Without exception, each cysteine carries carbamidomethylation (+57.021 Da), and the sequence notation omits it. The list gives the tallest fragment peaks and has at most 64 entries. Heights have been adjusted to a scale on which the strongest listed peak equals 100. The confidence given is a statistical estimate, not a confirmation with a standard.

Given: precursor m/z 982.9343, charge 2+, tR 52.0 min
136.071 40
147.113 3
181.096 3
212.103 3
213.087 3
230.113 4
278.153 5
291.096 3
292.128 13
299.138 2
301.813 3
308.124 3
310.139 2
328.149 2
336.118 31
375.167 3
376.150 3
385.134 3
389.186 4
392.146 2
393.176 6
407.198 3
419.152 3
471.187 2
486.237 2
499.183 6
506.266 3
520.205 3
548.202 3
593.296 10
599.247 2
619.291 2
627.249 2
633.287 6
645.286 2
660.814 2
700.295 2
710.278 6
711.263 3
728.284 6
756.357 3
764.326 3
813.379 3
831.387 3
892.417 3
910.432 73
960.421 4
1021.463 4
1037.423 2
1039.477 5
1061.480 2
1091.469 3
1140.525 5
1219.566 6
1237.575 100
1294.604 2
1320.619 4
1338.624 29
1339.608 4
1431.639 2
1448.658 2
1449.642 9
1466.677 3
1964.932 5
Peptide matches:
* DGYYQTPTEPGYSVEMK (confidence 99%)
Mods: none | Molecular formula: C87H125N19O31S | Error: +1.6 ppm | From protein: Mandelate racemase/muconate lactonizing enzyme C-terminal domain-containing protein (SMACR_03881, A0A8S8ZP60) | Organism: Sordaria macrospora | Residues whose order the peaks leave open: D1-Y3
Ions assigned:
136.071 40 n/a
147.113 3 y1
181.096 3 n/a
212.103 3 internal QT-H2O
213.087 3 n/a
230.113 4 internal QT
278.153 5 y2
291.096 3 n/a
292.128 13 internal YQ
299.138 2 n/a
301.813 3 n/a
308.124 3 a3
310.139 2 internal PTE-H2O
328.149 2 internal PTE
336.118 31 b3
375.167 3 internal YQT-H2O
376.150 3 n/a
385.134 3 n/a
389.186 4 y3-H2O
392.146 2 n/a
393.176 6 internal YQT
407.198 3 y3
419.152 3 n/a
471.187 2 a4
486.237 2 n/a
499.183 6 b4
506.266 3 y4
520.205 3 n/a
548.202 3 n/a
593.296 10 y5
599.247 2 n/a
619.291 2 y11^2
627.249 2 n/a
633.287 6 internal PGYSVE
645.286 2 internal PTEPGY
660.814 2 y12-H2O^2
700.295 2 a6
710.278 6 b6-H2O
711.263 3 b6-NH3
728.284 6 b6
756.357 3 y6
764.326 3 n/a
813.379 3 y7
831.387 3 n/a
892.417 3 y8-H2O
910.432 73 y8
960.421 4 n/a
1021.463 4 y9-H2O
1037.423 2 b9-H2O
1039.477 5 y9
1061.480 2 n/a
1091.469 3 n/a
1140.525 5 y10
1219.566 6 y11-H2O
1237.575 100 y11
1294.604 2 n/a
1320.619 4 y12-H2O
1338.624 29 y12
1339.608 4 n/a
1431.639 2 n/a
1448.658 2 y13-H2O
1449.642 9 y13-NH3
1466.677 3 y13
1964.932 5 n/a

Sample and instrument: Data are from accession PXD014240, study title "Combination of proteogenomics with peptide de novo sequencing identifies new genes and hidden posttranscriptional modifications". The sample under study is from Sordaria macrospora. Conditions of this sample: strain: R19027 (wild type); genotype: wild type; genome: PRJNA391581; material: mycelium; time: 7 days; medium: BMM liquid medium; method: trypsin digestion, pH 8. Enzymatic digestion was performed using trypsin.